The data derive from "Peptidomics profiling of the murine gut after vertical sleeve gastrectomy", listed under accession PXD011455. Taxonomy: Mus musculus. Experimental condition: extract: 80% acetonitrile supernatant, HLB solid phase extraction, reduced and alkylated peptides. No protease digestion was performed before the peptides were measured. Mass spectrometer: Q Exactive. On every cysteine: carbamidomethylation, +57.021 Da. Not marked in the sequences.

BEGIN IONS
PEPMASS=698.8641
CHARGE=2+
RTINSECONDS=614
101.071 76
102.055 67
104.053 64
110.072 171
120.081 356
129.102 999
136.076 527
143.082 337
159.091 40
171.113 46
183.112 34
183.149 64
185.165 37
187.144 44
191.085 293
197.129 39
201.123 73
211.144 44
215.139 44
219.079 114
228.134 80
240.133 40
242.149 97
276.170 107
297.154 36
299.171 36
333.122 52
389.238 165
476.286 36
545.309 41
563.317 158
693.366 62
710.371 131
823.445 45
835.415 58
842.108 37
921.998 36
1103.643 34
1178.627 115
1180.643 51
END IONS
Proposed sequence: SMGGLQISSFKLE
Probability: 0.90
Calculated mass: 1395.7068 Da | Mass error: +4.9 ppm | Backbone bonds with an ion: 4 of 12 | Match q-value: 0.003 | Protein: Galectin-2 (Lgals2, Q9CQW5) | Position in protein: 118-130 | Neutral mass: 1395.714 Da
Matched peaks: 101.071 = imm. Q, 102.055 = imm. E, 104.053 = imm. M, 120.081 = imm. F, 191.085 = a2, 219.079 = b2, 228.134 = internal GGL, 299.171 = internal GLQ, 333.122 = b4, 389.238 = y3, 476.286 = internal SFKL, 710.371 = y6